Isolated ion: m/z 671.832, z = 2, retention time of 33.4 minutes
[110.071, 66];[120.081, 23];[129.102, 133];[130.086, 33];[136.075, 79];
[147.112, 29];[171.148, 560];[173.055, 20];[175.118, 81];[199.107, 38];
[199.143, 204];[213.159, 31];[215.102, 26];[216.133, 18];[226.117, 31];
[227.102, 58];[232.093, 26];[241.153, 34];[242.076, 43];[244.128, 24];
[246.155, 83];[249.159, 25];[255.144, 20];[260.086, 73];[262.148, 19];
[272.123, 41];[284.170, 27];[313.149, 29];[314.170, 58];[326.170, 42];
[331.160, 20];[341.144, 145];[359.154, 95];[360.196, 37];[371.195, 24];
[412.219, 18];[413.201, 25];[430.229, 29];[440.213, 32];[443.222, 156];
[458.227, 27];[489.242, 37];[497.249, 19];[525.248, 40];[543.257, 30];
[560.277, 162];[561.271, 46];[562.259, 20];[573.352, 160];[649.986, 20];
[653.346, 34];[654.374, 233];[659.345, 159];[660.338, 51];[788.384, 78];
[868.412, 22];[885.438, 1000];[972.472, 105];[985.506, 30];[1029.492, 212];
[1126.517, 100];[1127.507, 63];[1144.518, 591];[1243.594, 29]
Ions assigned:
a2	171.148
int. N[+0.9840]G	173.055
y1	175.118
int. PE-CO	199.107
b2	199.143
int. VN[+0.9840]	215.102
int. PE	227.102
int. N[+0.9840]GS-H2O	242.076
y2	246.155
int. N[+0.9840]GS	260.086
int. VN[+0.9840]G	272.123
b3	314.170
int. PEV	326.170
int. VN[+0.9840]GS	359.154
y3	360.196
b4	371.195
int. SPEV	413.201
a5	430.229
b5-H2O	440.213
y8(2+)	443.222
b5	458.227
y4	489.242
y5	560.277
y6	659.345
y7	788.384
y8-NH3	868.412
y8	885.438
y9	972.472
y10	1029.492
y11-H2O	1126.517
y11	1144.518
y12	1243.594
Best candidate: VVN[+0.9840]GSPEVAENAR (very high)
Elemental formula: C55H91N17O22
Monoisotopic mass: 1341.6525 Da
Backbone bonds with an ion: 12 of 12
Measured neutral mass: 1341.649 Da

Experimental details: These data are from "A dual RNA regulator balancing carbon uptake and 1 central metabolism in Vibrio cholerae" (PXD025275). Derived from Vibrio cholerae O1 biovar El Tor str. N16961. Digestion of the proteins employed trypsin. Fragmentation was carried out by HCD, with Q Exactive Plus as the instrument.